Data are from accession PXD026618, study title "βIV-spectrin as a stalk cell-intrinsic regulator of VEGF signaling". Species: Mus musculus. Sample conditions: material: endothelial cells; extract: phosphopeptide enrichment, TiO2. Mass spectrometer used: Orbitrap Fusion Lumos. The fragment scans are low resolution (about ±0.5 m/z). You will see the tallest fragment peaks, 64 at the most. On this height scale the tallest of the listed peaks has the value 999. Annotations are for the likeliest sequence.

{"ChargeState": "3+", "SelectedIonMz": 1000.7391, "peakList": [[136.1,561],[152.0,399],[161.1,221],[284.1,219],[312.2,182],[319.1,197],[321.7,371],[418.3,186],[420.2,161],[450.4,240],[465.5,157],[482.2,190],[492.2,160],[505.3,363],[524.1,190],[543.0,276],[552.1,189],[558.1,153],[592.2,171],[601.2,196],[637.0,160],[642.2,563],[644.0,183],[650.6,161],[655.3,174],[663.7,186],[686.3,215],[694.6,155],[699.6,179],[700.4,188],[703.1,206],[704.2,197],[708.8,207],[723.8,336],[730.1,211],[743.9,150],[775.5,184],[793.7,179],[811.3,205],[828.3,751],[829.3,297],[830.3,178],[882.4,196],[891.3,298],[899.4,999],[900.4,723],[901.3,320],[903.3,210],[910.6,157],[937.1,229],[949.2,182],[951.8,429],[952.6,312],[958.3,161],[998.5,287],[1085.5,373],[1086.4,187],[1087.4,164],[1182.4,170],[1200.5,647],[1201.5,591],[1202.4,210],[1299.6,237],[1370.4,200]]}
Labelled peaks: 319.1 [y3], 321.7 [y6(2+)], 418.3 [y4], 450.4 [y9(2+)], 505.3 [y5], 524.1 [a5 or b11(2+)], 552.1 [b5], 558.1 [b12-H3PO4(2+)], 642.2 [y6], 723.8 [b16-H3PO4(2+)], 743.9 [b15(2+)], 828.3 [y8], 829.3 [y8 13C], 891.3 [b10-H3PO4 or b29-H3PO4(3+)], 899.4 [y9], 900.4 [y9 13C], 958.3 [b20(2+)], 998.5 [y10], 1085.5 [y11], 1086.4 [y11 13C], 1182.4 [y12-H2O], 1200.5 [y12], 1201.5 [y12 13C], 1299.6 [y13]
Ranked matches:
1. TS[+79.9663]PADHGGSVGS[+79.9663]ESGGSAVDSVAGEHSVSGR, possible
2. TS[+79.9663]PADHGGS[+79.9663]VGSESGGSAVDSVAGEHSVSGR, unlikely
3. TS[+79.9663]PADHGGSVGSES[+79.9663]GGSAVDSVAGEHSVSGR, unlikely
4. T[+79.9663]SPADHGGSVGS[+79.9663]ESGGSAVDSVAGEHSVSGR, unlikely
Positional isomers that this scan does not fully resolve.
Observed mass: 2999.195 Da